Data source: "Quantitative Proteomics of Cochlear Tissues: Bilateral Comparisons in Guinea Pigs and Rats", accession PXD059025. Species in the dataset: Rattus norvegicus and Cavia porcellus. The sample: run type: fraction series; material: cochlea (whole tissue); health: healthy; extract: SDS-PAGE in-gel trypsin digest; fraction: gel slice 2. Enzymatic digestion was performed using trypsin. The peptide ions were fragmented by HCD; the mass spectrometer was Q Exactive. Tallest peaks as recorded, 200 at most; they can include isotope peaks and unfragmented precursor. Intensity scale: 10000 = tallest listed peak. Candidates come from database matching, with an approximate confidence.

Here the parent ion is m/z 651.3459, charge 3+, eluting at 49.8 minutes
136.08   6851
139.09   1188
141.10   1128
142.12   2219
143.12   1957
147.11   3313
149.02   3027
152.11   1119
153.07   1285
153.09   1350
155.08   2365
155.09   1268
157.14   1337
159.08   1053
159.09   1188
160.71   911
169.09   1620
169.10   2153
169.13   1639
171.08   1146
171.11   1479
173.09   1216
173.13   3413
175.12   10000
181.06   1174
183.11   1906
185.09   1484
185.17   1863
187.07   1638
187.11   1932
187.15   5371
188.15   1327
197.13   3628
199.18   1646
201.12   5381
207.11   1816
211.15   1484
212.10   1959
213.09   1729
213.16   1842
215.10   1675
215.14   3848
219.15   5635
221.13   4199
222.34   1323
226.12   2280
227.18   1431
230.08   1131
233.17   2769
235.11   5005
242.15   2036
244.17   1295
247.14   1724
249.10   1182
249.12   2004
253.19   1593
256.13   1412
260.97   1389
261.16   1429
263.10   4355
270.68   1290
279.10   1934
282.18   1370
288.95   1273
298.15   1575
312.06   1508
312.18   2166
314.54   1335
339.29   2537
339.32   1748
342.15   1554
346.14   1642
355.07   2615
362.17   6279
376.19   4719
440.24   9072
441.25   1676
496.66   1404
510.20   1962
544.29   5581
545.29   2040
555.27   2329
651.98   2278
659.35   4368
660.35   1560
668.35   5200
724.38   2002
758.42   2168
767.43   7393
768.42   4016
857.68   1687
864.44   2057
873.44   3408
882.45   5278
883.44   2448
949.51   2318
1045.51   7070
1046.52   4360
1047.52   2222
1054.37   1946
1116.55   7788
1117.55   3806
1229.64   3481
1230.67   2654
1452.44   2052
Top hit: ITFVDFLAYDVLDQHR
Probability: 0.99
Modifications: none
Calculated monoisotopic mass: 1950.9840 Da
Explained intensity: 38%
Bonds covered: 11 of 15
Source protein: Glutathione S-transferase (Gstm2, Q91Y83)
Taxon: Cavia porcellus
Assignments:
136.08  Imm-Y
175.12  y1
187.15  a2
188.15  a2 isotope
197.13  b2-H2O
215.14  b2
312.18  y2
362.17  internal FVD
376.19  internal DFL
440.24  y3
555.27  y4
668.35  y5
767.43  y6
864.44  y7-H2O
882.45  y7
883.44  y7 isotope
1045.51  y8
1046.52  y8 isotope
1047.52  y8 2nd isotope
1116.55  y9
1117.55  y9 isotope
1229.64  y10